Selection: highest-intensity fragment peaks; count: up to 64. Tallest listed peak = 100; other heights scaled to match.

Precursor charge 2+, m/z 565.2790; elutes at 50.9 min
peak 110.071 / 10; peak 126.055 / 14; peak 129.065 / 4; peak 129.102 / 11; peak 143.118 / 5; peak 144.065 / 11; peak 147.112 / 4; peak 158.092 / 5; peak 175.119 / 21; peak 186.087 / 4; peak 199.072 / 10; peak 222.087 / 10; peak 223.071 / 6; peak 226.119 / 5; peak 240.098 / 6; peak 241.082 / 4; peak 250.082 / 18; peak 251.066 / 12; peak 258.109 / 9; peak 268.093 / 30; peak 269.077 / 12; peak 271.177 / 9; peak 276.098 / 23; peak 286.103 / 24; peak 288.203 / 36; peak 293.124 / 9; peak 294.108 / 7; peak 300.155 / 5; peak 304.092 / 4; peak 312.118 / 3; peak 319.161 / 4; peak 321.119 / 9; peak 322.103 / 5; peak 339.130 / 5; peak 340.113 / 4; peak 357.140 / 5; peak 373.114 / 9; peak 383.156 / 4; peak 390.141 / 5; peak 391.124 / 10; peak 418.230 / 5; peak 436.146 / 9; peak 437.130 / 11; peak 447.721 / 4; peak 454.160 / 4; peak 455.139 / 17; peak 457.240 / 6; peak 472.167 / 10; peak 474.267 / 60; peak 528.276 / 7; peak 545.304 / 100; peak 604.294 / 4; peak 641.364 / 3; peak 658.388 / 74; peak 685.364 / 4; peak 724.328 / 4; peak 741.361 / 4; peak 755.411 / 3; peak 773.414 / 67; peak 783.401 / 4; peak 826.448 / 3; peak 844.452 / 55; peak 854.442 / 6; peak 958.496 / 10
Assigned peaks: y1 at 175.12, y2 at 288.20, y4 at 474.27, y5 at 545.30, y6 at 658.39, y7 at 773.41, y8 at 844.45, y9 at 958.50, b2 at 286.10, b3 at 357.14, b4 at 472.17, y1-NH3 at 158.09, y2-NH3 at 271.18, y4-NH3 at 457.24, y5-NH3 at 528.28, y6-NH3 at 641.36, y7-H2O at 755.41, y8-H2O at 826.45, b2-H2O at 268.09, b2-NH3 at 269.08, b3-H2O at 339.13, b3-NH3 at 340.11, b4-H2O at 454.16, b4-NH3 at 455.14, a1 at 144.07, a2 at 258.11, int(AG) at 129.07, int(NA) at 186.09, int(ADL) at 300.16
Best hit: (+42.01)-ENADLAGELR 99%
Formula: C46H76N14O19; Mass error: +2.1 ppm; Bonds covered: 8 of 9; Protein: Myosin-11 (MYH11, P35749); Neutral mass: 1128.543 Da; Residues whose order the peaks leave open: G7-E8

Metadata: The sample analysed here came from Homo sapiens. The sample: clinical group: histologically normal; time: adult; material: rectum; extract: SDS-PAGE gel protein fractionation; method: gel fractionation, LTQ Orbitrap Elite; fraction: 09. Protein cleavage by trypsin. Fragmentation method: HCD.